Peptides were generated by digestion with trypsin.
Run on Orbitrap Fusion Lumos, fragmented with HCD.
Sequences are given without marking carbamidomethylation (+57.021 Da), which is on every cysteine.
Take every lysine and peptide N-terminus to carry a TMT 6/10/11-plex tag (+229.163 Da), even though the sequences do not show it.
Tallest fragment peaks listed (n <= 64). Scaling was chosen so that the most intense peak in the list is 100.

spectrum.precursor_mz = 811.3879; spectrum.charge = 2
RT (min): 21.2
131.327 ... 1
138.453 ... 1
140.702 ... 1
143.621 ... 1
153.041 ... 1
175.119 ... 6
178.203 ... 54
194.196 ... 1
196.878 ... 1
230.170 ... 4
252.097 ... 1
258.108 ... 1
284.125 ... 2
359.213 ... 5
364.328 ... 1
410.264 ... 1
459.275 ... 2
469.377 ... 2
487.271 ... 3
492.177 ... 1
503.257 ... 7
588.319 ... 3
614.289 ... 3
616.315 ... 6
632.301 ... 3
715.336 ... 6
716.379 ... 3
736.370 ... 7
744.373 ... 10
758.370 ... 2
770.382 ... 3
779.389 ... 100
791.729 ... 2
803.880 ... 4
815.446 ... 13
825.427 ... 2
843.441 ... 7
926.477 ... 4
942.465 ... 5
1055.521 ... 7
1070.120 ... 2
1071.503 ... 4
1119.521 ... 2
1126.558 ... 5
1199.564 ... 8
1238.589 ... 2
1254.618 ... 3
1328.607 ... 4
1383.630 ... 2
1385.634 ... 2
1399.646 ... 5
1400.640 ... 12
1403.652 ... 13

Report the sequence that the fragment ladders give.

The precursor, m/z 811.3879 with charge state 2+, has neutral mass 1620.761 Da.

y fragments, read from the C-terminus, starting with one water and one proton (19.018):
y1 175.119: +156.101 = R
y? 503.257: +328.138 = a gap of unknown composition
y? 632.301: +129.044 = E
Taking the last y ion from MH+ leaves 989.47 = a gap of unknown composition

b series (read from the N-terminus; start 1.007, a proton):
b1 359.213: +358.206 = E with the terminal +229.16
b2 487.271: +128.058 = Q
b3 616.315: +129.044 = E
b4 744.373: +128.058 = Q
b5 843.441: +99.068 = V
b7 1119.521: +276.080 = a gap that may be E + M(+15.99) (this step gives no order)

The complement of y 632.301 lies 147.03 from b 843.441: M(+15.99)

What the steps support is EQEQVM(ox)E[gap 328.138]R; they leave the rest open.

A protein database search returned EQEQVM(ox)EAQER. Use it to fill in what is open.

328.138: AQE, 328.138 by calculation
Whole peptide: calculated 1620.762 Da, measured 1620.761.

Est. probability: 99%
Peak labels: 779.389 (precursor-CH4SO++) | 815.446 (a5) | 744.373 (b4) | 1199.564 (y10-CH4SO) | 843.441 (b5) | 503.257 (y4) | 1055.521 (b7-CH4SO) | 175.119 (y1) | 715.336 (y6-CH4SO) | 616.315 (b3) | 942.465 (y8-CH4SO) | 359.213 (b1) | 1126.558 (b8-CH4SO) | 230.170 (tag ion) | 1071.503 (y9-CH4SO) | 926.477 (b6-CH4SO) | 614.289 (y5-H2O) | 716.379 (a4) | 632.301 (y5) | 588.319 (a3) | 487.271 (b2) | 1254.618 (b9-CH4SO) | 1119.521 (b7) | 459.275 (a2) | 825.427 (b5-H2O)